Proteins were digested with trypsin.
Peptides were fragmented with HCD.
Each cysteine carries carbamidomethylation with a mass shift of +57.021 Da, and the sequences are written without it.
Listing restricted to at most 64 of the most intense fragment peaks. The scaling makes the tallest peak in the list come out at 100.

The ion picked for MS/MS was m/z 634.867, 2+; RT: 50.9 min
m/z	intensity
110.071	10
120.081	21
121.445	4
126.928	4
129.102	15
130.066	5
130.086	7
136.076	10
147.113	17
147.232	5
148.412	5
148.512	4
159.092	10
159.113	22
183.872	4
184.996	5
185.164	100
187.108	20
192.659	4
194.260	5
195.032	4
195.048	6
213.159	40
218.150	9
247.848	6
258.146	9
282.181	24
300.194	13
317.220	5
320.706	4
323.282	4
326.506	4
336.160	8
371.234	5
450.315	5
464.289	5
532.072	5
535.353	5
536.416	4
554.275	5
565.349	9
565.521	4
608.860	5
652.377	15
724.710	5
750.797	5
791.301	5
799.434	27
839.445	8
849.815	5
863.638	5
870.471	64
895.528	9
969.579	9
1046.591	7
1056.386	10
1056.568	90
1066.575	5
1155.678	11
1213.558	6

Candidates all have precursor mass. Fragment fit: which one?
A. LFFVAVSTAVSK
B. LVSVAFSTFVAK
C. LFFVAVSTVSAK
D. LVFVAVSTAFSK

B

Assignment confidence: 0.99
Annotation: 147.113 y(1), 218.150 y(2), 317.220 y(3), 464.289 y(4), 652.377 y(6), 799.434 y(7), 870.471 y(8), 1056.568 y(10), 213.159 b(2), 300.194 b(3), 129.102 y(1)-H2O, 130.086 y(1)-NH3, 282.181 b(3)-H2O, 185.164 a(2), 159.113 int VS-CO, 187.108 int VS, 258.146 int SVA, 120.081 imm F